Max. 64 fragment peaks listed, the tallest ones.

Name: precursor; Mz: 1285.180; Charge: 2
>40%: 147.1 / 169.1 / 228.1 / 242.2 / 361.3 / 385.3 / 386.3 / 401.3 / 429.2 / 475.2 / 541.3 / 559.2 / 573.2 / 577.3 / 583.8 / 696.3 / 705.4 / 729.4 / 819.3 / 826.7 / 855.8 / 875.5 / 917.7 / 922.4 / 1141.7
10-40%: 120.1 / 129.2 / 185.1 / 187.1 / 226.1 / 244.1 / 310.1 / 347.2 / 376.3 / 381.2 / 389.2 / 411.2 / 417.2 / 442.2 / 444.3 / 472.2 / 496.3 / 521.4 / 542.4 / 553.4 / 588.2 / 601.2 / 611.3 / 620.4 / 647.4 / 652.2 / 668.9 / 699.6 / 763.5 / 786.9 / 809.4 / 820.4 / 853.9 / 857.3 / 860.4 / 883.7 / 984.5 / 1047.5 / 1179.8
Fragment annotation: 147.1 [y1] | 361.3 [y3] | 577.3 [y5] | 705.4 [y6] | 917.7 [y8] | 1179.8 [y10] | 1141.7 [y19^2] | 444.3 [b4] | 559.2 [b5] | 696.3 [b6] | 809.4 [b7] | 922.4 [b8] | 883.7 [b15^2] | 242.2 [y2-H2O] | 541.3 [b5-H2O] | 120.1 [immonium F]
Putative peptide: ATDRDHLLQQVLFDLVQTDTIK
Match confidence: 99%
Modifications: none | Elemental formula: C113H185N31O37 | Matched intensity: 30% | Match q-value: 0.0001 | Precursor neutral mass: 2568.345 Da | Order not shown by the fragments: A1-D3, Q9-L12, F13-D14, T18-D19, T20-I21

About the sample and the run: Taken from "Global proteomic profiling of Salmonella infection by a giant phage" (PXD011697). In terms of species, the sample is from Salmonella phage SPN3US. The sample: material: cells; medium: M9CA medium with glucose. Cleaved with trypsin. Instrument used: Orbitrap Fusion Lumos. Fragment m/z values are accurate only to about 0.5.